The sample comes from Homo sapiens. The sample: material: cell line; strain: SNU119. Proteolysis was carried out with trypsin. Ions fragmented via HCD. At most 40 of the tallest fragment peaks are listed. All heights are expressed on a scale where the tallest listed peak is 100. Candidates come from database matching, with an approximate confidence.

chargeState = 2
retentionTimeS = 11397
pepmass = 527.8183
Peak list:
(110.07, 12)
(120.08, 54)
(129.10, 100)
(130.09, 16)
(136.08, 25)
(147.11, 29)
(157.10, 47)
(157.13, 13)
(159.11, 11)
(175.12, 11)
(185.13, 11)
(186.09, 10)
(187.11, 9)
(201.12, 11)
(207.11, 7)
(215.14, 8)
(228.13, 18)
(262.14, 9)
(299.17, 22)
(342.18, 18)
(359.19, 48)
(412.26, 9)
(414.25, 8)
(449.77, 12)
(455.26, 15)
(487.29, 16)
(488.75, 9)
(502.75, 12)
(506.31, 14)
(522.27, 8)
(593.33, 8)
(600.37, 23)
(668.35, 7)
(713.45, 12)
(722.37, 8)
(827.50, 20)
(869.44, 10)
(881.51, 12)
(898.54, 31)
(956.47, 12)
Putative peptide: (+43.01)-IANLLKPDK
Reliability: 99%
PTMs: carbamylation on the N-terminus; Formula: C47H83N13O14; Share of listed intensity explained: 65%; Cleavages seen: 8 of 8; Observed mass: 1053.622 Da; Order not shown by the fragments: none
Peaks accounted for:
- 147.11: y1
- 262.14: y2
- 359.19: y3
- 487.29: y4
- 600.37: y5
- 713.45: y6
- 827.50: y7
- 414.25: y7²⁺
- 898.54: y8
- 449.77: y8²⁺
- 157.10: b1
- 228.13: b2
- 342.18: b3
- 455.26: b4
- 130.09: y1-NH3
- 881.51: y8-NH3
- 129.10: a1
- 186.09: int. AN
- 299.17: int. ANL
- 412.26: int. ANLL